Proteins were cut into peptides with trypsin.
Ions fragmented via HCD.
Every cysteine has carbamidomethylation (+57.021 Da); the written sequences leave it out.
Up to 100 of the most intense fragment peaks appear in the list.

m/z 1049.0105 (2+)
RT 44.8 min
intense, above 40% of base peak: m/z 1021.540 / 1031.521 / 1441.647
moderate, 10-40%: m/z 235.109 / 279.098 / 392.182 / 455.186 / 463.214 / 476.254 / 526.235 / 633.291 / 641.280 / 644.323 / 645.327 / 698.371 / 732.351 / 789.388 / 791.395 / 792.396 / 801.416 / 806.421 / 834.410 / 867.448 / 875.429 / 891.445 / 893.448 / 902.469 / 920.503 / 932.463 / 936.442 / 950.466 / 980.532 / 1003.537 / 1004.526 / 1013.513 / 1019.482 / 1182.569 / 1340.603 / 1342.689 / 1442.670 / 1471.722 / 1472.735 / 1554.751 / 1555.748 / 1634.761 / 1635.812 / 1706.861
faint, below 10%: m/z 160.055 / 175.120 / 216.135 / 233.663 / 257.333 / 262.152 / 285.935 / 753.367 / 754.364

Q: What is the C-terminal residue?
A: K = lysine.

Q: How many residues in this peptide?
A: A total of 17 residues.

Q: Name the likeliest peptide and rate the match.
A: YDIAYESFQIIIDSYEK
Match confidence: 99%
Next best: nothing close

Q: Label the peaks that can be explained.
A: b2 at 279.098, b3 at 392.182, b4 at 463.214, y5 at 641.280, y6 at 754.364, y7 at 867.448, y8 at 980.532, y11 at 1342.689, y12 at 1471.722, y12 13C at 1472.735, b13-NH3 at 1554.751, b13-NH3 13C at 1555.748

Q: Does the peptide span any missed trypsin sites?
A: Zero missed sites.

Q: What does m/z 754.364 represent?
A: m/z 754.364 corresponds to y6, i.e. the last 6 residues (IDSYEK), charge 1+.